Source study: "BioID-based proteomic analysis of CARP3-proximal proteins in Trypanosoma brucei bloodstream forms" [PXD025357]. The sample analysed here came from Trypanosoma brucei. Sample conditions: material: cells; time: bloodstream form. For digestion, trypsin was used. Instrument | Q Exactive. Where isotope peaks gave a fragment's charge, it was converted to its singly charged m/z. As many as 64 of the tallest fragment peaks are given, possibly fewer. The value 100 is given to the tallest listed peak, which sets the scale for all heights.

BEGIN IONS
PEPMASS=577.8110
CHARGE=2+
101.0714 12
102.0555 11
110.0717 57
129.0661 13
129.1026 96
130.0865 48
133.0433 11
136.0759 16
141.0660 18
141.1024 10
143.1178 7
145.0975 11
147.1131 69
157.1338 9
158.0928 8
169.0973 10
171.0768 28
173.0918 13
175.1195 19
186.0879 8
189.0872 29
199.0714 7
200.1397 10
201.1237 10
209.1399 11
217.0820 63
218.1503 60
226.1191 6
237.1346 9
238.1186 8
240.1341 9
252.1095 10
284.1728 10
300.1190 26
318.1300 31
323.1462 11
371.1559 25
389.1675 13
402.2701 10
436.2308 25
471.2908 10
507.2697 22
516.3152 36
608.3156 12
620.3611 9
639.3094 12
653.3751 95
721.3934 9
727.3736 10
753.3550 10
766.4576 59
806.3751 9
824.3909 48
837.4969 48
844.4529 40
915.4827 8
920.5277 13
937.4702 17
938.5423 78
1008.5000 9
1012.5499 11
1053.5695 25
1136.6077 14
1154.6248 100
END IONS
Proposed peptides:
1) TDTALHNAIAK | confident
Mods: none; Matched intensity: 76%; Bonds covered: 10 of 10; Source protein: Clathrin heavy chain (Tb10.70.0830, Q38B01); Residues: 886-896; Species: Trypanosoma brucei; Measured neutral mass: 1153.607 Da; Order not fixed by the main ion series: none
Fragment matches: 110.07 [immonium H] | 129.10 [y1-H2O] | 130.09 [y1-NH3] | 145.10 [int TA-CO] | 147.11 [y1] | 158.09 [int NA-CO] | 173.09 [int TA] | 186.09 [int NA] | 189.09 [a2] | 199.07 [b2-H2O] | 200.14 [y2-H2O] | 201.12 [y2-NH3] | 217.08 [b2] | 218.15 [y2] | 252.11 [int HN] | 300.12 [b3-H2O] | 318.13 [b3] | 323.15 [int HNA] | 371.16 [b4-H2O] | 389.17 [b4] | 402.27 [y4] | 436.23 [int ALHN] | 516.32 [y5] | 639.31 [b6] | 653.38 [y6] | 753.36 [b7] | 766.46 [y7] | 806.38 [b8-H2O] | 824.39 [b8] | 837.50 [y8] | 920.53 [y9-H2O] | 937.47 [b9] | 938.54 [y9] | 1053.57 [y10] | 1154.62 [precursor]